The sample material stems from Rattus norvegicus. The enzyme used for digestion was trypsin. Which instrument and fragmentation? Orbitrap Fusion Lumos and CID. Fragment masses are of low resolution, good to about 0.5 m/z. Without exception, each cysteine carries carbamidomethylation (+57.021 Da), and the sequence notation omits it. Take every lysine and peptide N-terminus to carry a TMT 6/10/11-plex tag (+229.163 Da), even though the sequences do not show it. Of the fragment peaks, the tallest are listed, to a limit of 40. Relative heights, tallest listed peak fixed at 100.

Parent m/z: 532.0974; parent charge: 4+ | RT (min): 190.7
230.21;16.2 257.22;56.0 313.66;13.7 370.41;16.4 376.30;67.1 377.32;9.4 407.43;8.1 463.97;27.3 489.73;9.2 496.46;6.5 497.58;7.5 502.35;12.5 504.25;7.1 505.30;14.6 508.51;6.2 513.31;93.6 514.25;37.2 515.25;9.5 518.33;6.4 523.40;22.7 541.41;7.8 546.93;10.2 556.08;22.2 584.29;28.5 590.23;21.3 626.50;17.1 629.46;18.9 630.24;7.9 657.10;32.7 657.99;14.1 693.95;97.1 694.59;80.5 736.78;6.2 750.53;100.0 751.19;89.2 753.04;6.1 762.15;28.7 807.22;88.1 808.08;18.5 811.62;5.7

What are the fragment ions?
257.22 = y2++, 313.66 = y3++, 370.41 = y4++, 376.30 = y1+, 377.32 = y1+ isotope, 407.43 = b3++, 463.97 = b4++, 496.46 = y2-NH3+, 508.51 = y6++, 513.31 = y2+, 514.25 = y2+ isotope, 546.93 = b6-H2O++, 556.08 = b6++, 584.29 = b11+++, 626.50 = y3+, 629.46 = b7++, 657.10 = y9++, 693.95 = b8++, 750.53 = b9++, 807.22 = b10++

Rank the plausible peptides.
{"ILKLPSFELLHK": "99%"}

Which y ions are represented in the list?
y1, y2, y3, y4, y6 and y9.